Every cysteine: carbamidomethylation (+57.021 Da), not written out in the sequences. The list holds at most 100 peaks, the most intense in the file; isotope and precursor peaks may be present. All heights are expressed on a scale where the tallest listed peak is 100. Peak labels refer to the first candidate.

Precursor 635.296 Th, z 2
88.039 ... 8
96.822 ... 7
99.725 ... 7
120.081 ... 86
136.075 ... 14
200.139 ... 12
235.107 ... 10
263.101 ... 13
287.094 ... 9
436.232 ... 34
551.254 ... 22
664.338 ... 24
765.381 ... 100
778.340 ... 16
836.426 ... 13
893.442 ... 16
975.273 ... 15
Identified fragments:
* 436.232 = y3 +FNR
* 551.254 = y4 +D
* 664.338 = y5 +L
* 765.381 = y6 +T
* 836.426 = y7 +A
* 893.442 = y8 +G
* 263.101 = b2 +FD
* 235.107 = a2
* 88.039 = D immonium
* 120.081 = F immonium
Peptide call: FDNGATLDFNR
Confidence: 99%
Share of listed intensity explained: 81%; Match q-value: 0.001

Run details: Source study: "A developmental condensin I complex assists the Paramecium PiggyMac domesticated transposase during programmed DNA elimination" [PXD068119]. Sample source (organism): Paramecium tetraurelia. The enzyme used for digestion was trypsin. Note that the instrument was timsTOF Pro 2.